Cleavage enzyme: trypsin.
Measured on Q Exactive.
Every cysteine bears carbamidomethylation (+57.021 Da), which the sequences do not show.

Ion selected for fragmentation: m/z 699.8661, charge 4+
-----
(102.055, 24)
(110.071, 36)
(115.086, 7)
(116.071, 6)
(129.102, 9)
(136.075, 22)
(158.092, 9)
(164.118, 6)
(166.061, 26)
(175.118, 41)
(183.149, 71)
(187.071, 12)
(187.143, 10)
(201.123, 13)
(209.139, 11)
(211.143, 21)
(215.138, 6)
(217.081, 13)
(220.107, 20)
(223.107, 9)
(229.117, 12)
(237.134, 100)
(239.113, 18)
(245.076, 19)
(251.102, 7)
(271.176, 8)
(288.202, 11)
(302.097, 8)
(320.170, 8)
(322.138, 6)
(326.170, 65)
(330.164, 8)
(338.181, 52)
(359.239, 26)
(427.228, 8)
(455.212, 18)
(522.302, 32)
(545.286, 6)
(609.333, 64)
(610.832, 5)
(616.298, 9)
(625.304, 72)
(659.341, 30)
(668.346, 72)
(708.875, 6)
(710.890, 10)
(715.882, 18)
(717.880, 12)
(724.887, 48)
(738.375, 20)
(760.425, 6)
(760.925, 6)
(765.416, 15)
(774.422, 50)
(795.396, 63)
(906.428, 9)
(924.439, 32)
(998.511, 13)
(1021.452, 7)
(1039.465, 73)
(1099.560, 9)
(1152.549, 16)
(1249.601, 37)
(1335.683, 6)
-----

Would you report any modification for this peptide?
No, there is none to report.

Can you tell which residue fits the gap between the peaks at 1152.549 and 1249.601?
The spacing of 97.052 matches proline (P), whose residue mass is 97.053.

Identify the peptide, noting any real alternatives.
VHTPSNKIETIDIVPIDEGESYALR (99%)

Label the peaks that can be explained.
imm. E 102.055
imm. H 110.071
imm. Y 136.075
y1-17 158.092
y1 175.118
int. PI-28 183.149
int. EG 187.071
int. TI-28 187.143
int. ID-28 201.123
a2 209.139
int. PI 211.143
int. TI 215.138
int. ES 217.081
int. SY-28 223.107
int. ID 229.117
b2 237.134
int. HT 239.113
int. DE 245.076
int. SY 251.102
y2-17 271.176
y2 288.202
int. DEG 302.097
b3-18 320.170
int. SYA 322.138
int. PID 326.170
int. TID 330.164
b3 338.181
y3 359.239
int. PSNK 427.228
int. PIDE 455.212
y4 522.302
b10-18^2 545.286
y5 609.333
b11^2 610.832
y11-18^2 616.298
y11^2 625.304
b12-18^2 659.341
b12^2 668.346
b13-18^2 715.882
b13^2 724.887
y6 738.375
b14-18^2 765.416
b14^2 774.422
y7 795.396
y8-18 906.428
y8 924.439
y9-18 1021.452
y9 1039.465
y10 1152.549
y11 1249.601
b12 1335.683

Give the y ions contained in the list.
y1, y2, y3, y4, y5, y6, y7, y8, y9, y10 and y11.